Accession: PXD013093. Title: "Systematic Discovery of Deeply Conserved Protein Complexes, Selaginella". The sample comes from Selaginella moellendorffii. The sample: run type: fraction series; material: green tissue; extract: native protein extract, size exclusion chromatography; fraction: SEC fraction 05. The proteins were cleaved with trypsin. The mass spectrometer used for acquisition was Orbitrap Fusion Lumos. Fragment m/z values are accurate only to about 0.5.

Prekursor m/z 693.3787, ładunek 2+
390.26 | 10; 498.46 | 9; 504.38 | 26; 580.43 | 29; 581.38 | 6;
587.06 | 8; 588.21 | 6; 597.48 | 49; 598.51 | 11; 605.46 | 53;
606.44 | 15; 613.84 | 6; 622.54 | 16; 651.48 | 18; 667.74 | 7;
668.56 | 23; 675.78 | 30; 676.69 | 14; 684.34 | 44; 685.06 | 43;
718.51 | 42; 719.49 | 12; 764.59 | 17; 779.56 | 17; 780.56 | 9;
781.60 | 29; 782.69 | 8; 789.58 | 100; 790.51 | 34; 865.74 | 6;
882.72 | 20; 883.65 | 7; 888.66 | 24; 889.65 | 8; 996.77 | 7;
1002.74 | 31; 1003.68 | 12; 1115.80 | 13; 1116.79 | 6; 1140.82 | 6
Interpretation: AAQLNVALTNGSAR (prob. 99%)
Mods: none
Elemental formula: C57H100N20O20
Error: +0.4 ppm
Bonds covered: 10 of 13
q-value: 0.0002
Observed mass: 1384.743 Da
Residues the ladder does not order: G11-S12, A13-R14
Peak annotations:
m/z 390.26: y4
m/z 498.46: b5
m/z 504.38: y5
m/z 580.43: b6-17
m/z 581.38: b6-17 13C
m/z 597.48: b6
m/z 598.51: b6 13C
m/z 605.46: y6
m/z 606.44: y6 13C
m/z 622.54: y12^2
m/z 651.48: b7-17
m/z 668.56: b7
m/z 684.34: precursor-18^2
m/z 718.51: y7
m/z 719.49: y7 13C
m/z 764.59: b8-17
m/z 781.60: b8
m/z 782.69: b8 13C
m/z 789.58: y8
m/z 790.51: y8 13C
m/z 865.74: b9-17
m/z 882.72: b9
m/z 883.65: b9 13C
m/z 888.66: y9
m/z 889.65: y9 13C
m/z 996.77: b10
m/z 1002.74: y10
m/z 1003.68: y10 13C
m/z 1115.80: y11
m/z 1116.79: y11 13C
m/z 1140.82: b12